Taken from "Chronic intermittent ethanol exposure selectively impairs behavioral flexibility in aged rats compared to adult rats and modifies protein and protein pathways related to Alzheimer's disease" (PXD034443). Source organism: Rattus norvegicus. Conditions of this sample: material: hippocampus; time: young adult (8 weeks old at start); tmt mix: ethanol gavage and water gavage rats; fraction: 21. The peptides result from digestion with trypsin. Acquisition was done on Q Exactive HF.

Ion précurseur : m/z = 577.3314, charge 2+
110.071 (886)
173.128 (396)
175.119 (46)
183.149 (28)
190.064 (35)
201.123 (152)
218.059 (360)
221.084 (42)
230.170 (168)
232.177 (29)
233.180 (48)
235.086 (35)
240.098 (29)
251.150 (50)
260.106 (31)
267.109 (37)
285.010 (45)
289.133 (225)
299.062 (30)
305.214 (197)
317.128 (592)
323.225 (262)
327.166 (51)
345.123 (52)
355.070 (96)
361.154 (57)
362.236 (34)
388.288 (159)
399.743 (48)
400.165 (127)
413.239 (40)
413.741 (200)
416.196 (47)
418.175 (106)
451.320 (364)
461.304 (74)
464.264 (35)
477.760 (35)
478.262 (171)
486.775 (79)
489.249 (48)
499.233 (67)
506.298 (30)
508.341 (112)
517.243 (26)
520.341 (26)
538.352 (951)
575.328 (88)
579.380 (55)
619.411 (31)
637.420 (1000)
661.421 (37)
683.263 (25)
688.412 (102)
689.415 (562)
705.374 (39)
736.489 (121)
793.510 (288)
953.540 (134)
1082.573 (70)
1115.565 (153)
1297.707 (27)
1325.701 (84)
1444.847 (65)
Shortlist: {"TVC(cam)GVVSK(tmtpro)": "secure, 99%"}
Chemical formula: C43[13C]7H89N11[15N]2O15S; Share of listed intensity explained: 49%; Cleavages seen: 6 of 7; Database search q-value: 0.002; From protein: Hexokinase-1 (Hk1, P05708); Residues: 821-828; Organism: Rattus norvegicus
Ions assigned:
* 173.128 = a2
* 201.123 = b2
* 305.214 = cleaved tag
* 317.128 = int(VC(cam)G)
* 361.154 = b3
* 400.165 = b4-18
* 416.196 = int(VC(cam)GV)
* 418.175 = b4
* 451.320 = y1
* 489.249 = a5
* 499.233 = b5-18
* 517.243 = b5
* 520.341 = y2-18
* 538.352 = y2
* 619.411 = y3-18
* 637.420 = y3
* 736.489 = y4
* 793.510 = y5
* 953.540 = y6